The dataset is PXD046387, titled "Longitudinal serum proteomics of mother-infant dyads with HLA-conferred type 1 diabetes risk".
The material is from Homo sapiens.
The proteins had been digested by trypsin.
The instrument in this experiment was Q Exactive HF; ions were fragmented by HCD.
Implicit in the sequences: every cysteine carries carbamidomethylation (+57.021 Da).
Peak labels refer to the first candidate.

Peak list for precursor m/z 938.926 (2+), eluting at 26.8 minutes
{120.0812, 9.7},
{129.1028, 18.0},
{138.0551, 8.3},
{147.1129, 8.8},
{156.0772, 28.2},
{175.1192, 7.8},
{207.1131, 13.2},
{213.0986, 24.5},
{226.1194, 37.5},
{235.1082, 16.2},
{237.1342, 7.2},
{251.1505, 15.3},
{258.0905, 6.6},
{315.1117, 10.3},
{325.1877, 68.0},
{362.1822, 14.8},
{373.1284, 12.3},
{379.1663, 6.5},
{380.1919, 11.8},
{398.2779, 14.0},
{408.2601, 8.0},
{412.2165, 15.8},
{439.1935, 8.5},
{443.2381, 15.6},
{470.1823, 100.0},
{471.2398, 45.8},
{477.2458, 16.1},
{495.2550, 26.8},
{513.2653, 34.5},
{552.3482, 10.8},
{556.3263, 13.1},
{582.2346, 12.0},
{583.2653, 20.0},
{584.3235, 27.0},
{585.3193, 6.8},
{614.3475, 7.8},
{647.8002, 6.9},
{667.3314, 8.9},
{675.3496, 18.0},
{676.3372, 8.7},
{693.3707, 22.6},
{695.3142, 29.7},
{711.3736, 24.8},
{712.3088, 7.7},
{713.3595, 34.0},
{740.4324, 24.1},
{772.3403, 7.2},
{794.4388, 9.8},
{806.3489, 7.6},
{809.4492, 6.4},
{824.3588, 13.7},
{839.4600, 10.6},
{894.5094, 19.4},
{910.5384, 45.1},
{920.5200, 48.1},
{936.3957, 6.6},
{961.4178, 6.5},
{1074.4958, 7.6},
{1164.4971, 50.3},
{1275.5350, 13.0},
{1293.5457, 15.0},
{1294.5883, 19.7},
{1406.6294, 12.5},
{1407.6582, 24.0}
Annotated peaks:
| m/z | ion |
|---|---|
| 156.08 | y(1) |
| 213.10 | y(2) |
| 373.13 | y(3) |
| 470.18 | y(4) |
| 583.27 | y(5) |
| 712.31 | y(6) |
| 936.40 | y(8) |
| 1164.50 | y(10) |
| 1293.55 | y(11) |
| 1406.63 | y(12) |
| 772.34 | y(13)(2+) |
| 235.11 | b(2) |
| 471.24 | b(4) |
| 584.32 | b(5) |
| 713.36 | b(6) |
| 1294.59 | b(11) |
| 647.80 | b(11)(2+) |
| 1407.66 | b(12) |
| 1275.54 | y(11)-H2O |
| 207.11 | a(2) |
| 443.24 | a(4) |
| 556.33 | a(5) |
| 237.13 | int. VH |
| 251.15 | int. HL |
| 258.09 | int. PC |
| 315.11 | int. PCG |
| 362.18 | int. HLE-H2O |
| 380.19 | int. HLE |
| 477.25 | int. HLEP |
| 582.23 | int. PMSHE |
| 695.31 | int. PMSHEL |
| 120.08 | imm F |
Peptide: SFVHLEPMSHELPCGH 99%
Molecular formula: C82H121N23O24S2; Monoisotopic mass: 1875.8396 Da; Share of listed intensity explained: 53%; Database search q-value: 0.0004; Precursor neutral mass: 1875.837 Da; Specificity: one end was not made by the enzyme; Order not shown by the fragments: S1-F2, P7-M8, S9-H10